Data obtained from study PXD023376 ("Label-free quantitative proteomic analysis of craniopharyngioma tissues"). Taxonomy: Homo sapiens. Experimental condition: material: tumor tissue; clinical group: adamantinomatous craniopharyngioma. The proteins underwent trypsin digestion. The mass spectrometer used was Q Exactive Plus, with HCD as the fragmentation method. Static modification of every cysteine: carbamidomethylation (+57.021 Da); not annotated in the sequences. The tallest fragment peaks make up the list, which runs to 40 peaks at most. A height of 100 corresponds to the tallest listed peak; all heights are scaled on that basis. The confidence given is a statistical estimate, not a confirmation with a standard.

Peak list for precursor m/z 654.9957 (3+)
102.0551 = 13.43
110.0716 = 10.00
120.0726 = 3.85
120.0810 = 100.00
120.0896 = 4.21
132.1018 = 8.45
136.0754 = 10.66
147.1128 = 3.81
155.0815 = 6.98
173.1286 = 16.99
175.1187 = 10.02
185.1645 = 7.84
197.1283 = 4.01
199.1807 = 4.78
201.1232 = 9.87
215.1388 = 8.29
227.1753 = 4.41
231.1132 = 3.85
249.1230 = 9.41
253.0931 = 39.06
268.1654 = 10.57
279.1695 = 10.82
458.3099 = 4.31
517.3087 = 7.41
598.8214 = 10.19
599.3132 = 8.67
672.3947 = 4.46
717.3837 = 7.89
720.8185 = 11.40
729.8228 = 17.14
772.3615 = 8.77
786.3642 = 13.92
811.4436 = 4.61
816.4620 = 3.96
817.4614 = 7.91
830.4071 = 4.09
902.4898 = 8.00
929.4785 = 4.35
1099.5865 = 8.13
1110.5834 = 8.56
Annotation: 110.0716 is Imm-H, 120.0810 is Imm-F, 132.1018 is y1, 173.1286 is int LS-CO, 197.1283 is int LT-H2O, 199.1807 is int LL-CO, 201.1232 is int LS, 215.1388 is int LT, 227.1753 is int LL, 253.0931 is b2, 279.1695 is y2, 720.8185 is b13-H2O++, 729.8228 is b13++, 786.3642 is b14++
Top candidate: DHPLTCDHPQLSGLLFL
Match confidence: 0.90
Modified residues: only the fixed ones; Chemical formula: C88H135N23O26S; Calculated mass: 1961.9669 Da; Bonds covered: 5 of 16; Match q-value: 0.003; Measured neutral mass: 1961.965 Da; Order taken from the database: D1-H2, P3-G13